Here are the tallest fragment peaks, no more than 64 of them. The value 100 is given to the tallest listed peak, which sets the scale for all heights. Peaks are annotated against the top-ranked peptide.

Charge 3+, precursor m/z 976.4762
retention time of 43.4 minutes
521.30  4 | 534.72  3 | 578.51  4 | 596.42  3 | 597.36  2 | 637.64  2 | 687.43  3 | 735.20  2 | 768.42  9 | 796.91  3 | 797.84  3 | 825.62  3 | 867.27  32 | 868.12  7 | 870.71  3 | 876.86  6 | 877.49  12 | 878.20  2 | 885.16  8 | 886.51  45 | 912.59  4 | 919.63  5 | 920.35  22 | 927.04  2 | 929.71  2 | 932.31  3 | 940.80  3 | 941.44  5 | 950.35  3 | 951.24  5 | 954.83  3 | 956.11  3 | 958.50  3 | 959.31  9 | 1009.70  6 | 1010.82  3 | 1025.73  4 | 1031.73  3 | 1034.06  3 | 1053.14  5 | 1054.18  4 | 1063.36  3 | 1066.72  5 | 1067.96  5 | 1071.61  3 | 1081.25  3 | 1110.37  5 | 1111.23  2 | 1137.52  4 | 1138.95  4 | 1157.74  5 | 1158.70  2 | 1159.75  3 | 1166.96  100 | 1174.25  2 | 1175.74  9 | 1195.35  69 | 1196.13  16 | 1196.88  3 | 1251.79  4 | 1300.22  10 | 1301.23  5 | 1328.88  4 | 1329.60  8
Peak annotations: 768.42 y8; 876.86 y19^2; 1166.96 y26^2; 1195.35 y27^2 +G; 1251.79 y28^2 +I; 1300.22 y29^2 +P; 867.27 y29^3; 886.51 y30^3 +G; 596.42 b7; 1175.74 b14; 521.30 b6-18; 958.50 b11-18
Potential peptides:
#1 GLTGPIGP[Oxidation]P[Oxidation]GPAGAP[Oxidation]GDKGEAGP[Oxidation]SGPP[Oxidation]GPTGAR - very low
#2 GLTGPIGPP[Oxidation]GP[Oxidation]AGAP[Oxidation]GDKGEAGP[Oxidation]SGPP[Oxidation]GPTGAR - very low
The doubt is over which residue is modified.

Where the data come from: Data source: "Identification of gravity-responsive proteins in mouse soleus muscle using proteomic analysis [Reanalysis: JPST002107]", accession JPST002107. The sample was prepared from Mus musculus. Experimental condition: strain: C57BL/6J; material: soleus muscle; treatment: hypergravity. Digested with trypsin. The spectra were recorded on LTQ Orbitrap Elite. Expect fragment mass errors of up to 0.5 m/z.